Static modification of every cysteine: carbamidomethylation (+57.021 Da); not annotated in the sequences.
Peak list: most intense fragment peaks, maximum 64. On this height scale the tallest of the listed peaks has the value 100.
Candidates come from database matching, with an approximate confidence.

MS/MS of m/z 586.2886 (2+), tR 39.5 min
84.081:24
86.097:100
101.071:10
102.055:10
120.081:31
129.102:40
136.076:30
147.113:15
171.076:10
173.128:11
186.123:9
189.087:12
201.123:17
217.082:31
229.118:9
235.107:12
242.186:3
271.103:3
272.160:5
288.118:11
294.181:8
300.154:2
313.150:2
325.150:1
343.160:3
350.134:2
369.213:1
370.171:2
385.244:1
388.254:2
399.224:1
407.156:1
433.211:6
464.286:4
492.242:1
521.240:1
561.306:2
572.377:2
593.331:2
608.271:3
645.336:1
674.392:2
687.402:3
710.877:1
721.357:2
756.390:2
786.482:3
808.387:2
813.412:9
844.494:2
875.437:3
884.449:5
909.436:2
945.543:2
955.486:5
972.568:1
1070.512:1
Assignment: TDAAGYEGIFK
Confidence in the match: 0.99
PTMs: none
Calculated mass: 1170.5557 Da
Precursor error: +5.9 ppm
Intensity explained: 71%
Cleavages seen: 9 of 10
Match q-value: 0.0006
Order not shown by the fragments: G8-I9
Ion assignments:
84.081:24 immonium K-NH3
86.097:100 immonium L/I
101.071:10 ?
102.055:10 immonium E
120.081:31 immonium F
129.102:40 y1-H2O
136.076:30 immonium Y
147.113:15 y1
171.076:10 ?
173.128:11 ?
186.123:9 ?
189.087:12 a2
201.123:17 ?
217.082:31 b2
229.118:9 ?
235.107:12 ?
242.186:3 ?
271.103:3 ?
272.160:5 ?
288.118:11 b3
294.181:8 y2
300.154:2 int(EGI)
313.150:2 ?
325.150:1 ?
343.160:3 ?
350.134:2 int(GYE)
369.213:1 ?
370.171:2 ?
385.244:1 ?
388.254:2 ?
399.224:1 ?
407.156:1 int(GYEG)
433.211:6 ?
464.286:4 y4
492.242:1 ?
521.240:1 ?
561.306:2 ?
572.377:2 ?
593.331:2 y5
608.271:3 ?
645.336:1 ?
674.392:2 ?
687.402:3 ?
710.877:1 ?
721.357:2 ?
756.390:2 y6
786.482:3 ?
808.387:2 ?
813.412:9 y7
844.494:2 ?
875.437:3 ?
884.449:5 y8
909.436:2 ?
945.543:2 ?
955.486:5 y9
972.568:1 ?
1070.512:1 y10

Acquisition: The enzyme used for digestion was trypsin. The measurements were made on Q Exactive HF.